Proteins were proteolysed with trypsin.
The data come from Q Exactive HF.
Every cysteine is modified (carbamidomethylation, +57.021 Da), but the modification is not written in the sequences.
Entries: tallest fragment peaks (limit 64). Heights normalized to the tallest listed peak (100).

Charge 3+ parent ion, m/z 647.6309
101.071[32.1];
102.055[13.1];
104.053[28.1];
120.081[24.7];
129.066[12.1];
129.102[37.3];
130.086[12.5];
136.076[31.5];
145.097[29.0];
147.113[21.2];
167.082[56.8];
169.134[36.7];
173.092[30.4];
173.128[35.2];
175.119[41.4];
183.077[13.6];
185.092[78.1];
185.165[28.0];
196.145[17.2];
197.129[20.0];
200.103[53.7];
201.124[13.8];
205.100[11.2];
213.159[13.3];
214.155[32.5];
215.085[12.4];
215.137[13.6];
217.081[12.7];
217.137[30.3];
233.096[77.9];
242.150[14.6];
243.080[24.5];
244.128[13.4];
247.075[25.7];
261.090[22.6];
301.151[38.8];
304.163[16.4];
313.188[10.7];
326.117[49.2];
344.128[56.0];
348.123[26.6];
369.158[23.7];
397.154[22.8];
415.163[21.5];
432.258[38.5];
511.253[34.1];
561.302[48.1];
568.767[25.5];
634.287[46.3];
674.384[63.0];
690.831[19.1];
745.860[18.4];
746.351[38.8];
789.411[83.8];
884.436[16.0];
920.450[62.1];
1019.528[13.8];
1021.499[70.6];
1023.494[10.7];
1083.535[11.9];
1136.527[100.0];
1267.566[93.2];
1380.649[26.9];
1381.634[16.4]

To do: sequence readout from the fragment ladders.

A precursor at m/z 647.6309 with charge 3+ means a neutral mass of 1939.871 Da.

The y series goes from the C-terminus, and its starting value is water plus a proton (19.018):
y1 175.119: +156.101 = R
y2 304.163: +129.044 = E
y3 432.258: +128.095 = K
y4 561.302: +129.044 = E
y5 674.384: +113.082 = L/I
y6 789.411: +115.027 = D
y7 920.450: +131.039 = M
y8 1021.499: +101.049 = T
y9 1136.527: +115.028 = D
y10 1267.566: +131.039 = M
y11 1380.649: +113.083 = L/I
Remaining mass between the last y ion and MH+: 560.23 = unidentified residues

These singly charged ions give only part of the sequence: [gap 560.23]LMDTMDLEKER. L is written for L/I.

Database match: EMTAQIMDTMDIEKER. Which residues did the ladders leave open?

560.23 Da is EMTAQ, whose residues add up to 560.226.
Calculated mass 1939.869 Da; observed 1939.871 Da.

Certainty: secure, 99%
Peak identities:
1136.53 y9
1267.57 y10
789.41 y6
233.10 a2
1021.50 y8
674.38 y5
920.45 y7
344.13 b3-H2O
200.10 int(AQ)
561.30 y4
634.29 y10^2
175.12 y1
301.15 int(TAQ)
746.35 y12-NH3^2
432.26 y3
511.25 y8^2
214.16 int(QI-CO)
101.07 imm Q
173.09 int(TA)
145.10 int(TA-CO)
104.05 imm M
1380.65 y11
348.12 int(MDT)
247.08 int(MD)
568.77 y9^2
243.08 b2-H2O
261.09 b2
415.16 b4-H2O
690.83 y11^2
745.86 y12-H2O^2
304.16 y2
242.15 int(QI)
102.06 a1
217.08 int(DT)
313.19 int(AQI)